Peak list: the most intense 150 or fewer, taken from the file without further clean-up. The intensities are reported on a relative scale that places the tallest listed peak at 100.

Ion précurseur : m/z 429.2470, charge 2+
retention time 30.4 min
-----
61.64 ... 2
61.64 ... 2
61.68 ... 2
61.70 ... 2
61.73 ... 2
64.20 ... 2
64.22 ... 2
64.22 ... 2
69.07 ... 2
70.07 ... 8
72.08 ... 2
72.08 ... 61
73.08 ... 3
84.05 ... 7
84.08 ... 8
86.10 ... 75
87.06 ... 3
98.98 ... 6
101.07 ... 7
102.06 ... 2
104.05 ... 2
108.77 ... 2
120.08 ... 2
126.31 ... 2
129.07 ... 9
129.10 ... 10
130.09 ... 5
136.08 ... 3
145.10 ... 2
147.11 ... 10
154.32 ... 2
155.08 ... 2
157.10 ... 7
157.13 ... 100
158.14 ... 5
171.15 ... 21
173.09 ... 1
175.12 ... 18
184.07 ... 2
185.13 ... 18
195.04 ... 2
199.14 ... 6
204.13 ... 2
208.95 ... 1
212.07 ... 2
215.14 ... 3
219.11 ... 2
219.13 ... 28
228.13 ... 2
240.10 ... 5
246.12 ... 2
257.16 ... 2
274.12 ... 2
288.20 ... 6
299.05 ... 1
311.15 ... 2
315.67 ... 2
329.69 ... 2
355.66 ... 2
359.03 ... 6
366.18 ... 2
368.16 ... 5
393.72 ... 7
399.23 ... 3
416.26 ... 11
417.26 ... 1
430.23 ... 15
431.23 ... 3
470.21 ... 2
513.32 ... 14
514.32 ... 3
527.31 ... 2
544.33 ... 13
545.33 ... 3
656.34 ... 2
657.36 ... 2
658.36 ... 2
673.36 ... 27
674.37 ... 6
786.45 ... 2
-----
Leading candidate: AIEQQLR, secure, 99%
PTMs: none
Elemental formula: C36H64N12O12
Monoisotopic mass: 856.4767 Da
Intensity explained: 48%
Cleavages seen: 6 of 6
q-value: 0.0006
Measured neutral mass: 856.479 Da
Peak assignments:
84.05,E-H2O immonium
86.10,L/I immonium
101.07,Q immonium
102.06,E immonium
157.13,a2
158.14,a2 isotope
175.12,y1
185.13,b2
288.20,y2
399.23,y3-NH3
416.26,y3
417.26,y3 isotope
544.33,y4
545.33,y4 isotope
656.34,y5-NH3
673.36,y5
674.37,y5 isotope
786.45,y6

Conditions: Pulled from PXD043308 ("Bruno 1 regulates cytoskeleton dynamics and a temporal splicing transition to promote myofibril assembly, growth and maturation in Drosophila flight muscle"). The sample originates from Drosophila melanogaster. Experimental condition: material: flight muscle. Protease used: trypsin. Tandem mass spectra were obtained on Q Exactive HF by means of HCD fragmentation.